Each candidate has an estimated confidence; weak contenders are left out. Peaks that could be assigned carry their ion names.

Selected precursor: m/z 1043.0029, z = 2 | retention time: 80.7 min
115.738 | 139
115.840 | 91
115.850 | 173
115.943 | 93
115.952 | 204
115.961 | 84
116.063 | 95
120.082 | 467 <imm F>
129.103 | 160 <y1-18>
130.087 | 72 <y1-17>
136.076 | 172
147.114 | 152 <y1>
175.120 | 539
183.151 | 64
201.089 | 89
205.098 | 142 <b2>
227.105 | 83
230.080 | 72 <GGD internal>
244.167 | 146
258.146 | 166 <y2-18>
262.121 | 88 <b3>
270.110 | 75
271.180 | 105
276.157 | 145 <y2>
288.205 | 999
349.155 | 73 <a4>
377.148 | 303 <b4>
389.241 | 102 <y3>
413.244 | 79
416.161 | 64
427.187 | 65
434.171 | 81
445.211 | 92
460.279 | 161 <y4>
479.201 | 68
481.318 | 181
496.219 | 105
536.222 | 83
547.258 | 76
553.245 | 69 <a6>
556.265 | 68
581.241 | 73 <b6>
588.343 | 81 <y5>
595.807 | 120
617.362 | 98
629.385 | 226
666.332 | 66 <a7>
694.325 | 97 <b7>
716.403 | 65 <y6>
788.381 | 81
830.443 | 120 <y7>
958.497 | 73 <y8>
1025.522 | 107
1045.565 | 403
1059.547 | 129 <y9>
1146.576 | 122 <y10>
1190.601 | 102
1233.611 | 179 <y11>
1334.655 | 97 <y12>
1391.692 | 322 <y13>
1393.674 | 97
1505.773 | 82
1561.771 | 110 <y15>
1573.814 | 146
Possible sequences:
#1 FGGDFGLGTSSTQNQQAIEK - confident
Modified residues: none; Theoretical neutral mass: 2083.9811 Da; Intensity explained: 40%; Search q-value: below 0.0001; From protein: Protein SEY1 (SEY1, Q9C0L9); Protein positions: 526-545; Precursor neutral mass: 2083.991 Da; Order not shown by the fragments: F1-G2

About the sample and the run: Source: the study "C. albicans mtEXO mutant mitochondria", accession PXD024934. Source organism: Candida albicans. Recorded for this sample: material: isolated mitochondria; extract: FASP trypsin digest. Proteolysis: trypsin. The mass spectrometer used was LTQ Orbitrap Elite, with HCD as the fragmentation method.